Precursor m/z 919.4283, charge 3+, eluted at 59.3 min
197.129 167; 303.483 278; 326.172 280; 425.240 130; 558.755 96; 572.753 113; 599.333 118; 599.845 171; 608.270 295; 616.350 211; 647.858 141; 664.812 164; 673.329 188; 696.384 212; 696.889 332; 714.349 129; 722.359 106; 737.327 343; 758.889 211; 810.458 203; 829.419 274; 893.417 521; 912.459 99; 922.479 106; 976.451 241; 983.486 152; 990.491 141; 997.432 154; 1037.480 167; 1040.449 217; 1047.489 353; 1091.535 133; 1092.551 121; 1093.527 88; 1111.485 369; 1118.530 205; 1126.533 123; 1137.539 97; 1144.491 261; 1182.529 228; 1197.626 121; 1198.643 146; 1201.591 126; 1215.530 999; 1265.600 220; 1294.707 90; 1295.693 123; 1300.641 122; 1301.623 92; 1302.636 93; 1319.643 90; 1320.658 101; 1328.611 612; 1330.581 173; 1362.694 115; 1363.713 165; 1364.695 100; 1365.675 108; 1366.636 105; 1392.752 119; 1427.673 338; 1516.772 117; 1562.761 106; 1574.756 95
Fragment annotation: 737.327: y6; 893.417: y8; 1040.449: y9; 1111.485: y10; 1182.529: y11; 997.432: b9; 1144.491: b10; 572.753: b10 2+; 1215.530: b11; 608.270: b11 2+; 1328.611: b12; 664.812: b12 2+; 1427.673: b13; 714.349: b13 2+; 1574.756: b14; 673.329: y6-CH4SO; 829.419: y8-CH4SO; 976.451: y9-CH4SO; 1047.489: y10-CH4SO; 1118.530: y11-CH4SO; 1265.600: y12-CH4SO
Potential peptides:
1. SVLDDHTDNFAIVFAAM[Oxidation]GVNM[Oxidation]ETAR (probable, 90%)
Mods: oxidation on M17 and oxidation on M21 | Formula: C117H182N32O41S2 | Theoretical neutral mass: 2755.2582 Da | Mass error: +1.8 ppm | Intensity explained: 51% | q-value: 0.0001

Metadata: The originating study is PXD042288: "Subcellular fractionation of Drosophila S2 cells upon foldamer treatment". The biological source of the sample is Drosophila melanogaster. Sample conditions: material: cultured cells; medium: Schneider's Drosophila medium; time: 48 h. Proteins were subjected to digestion with trypsin. MS/MS on Q Exactive HF, fragmentation by HCD.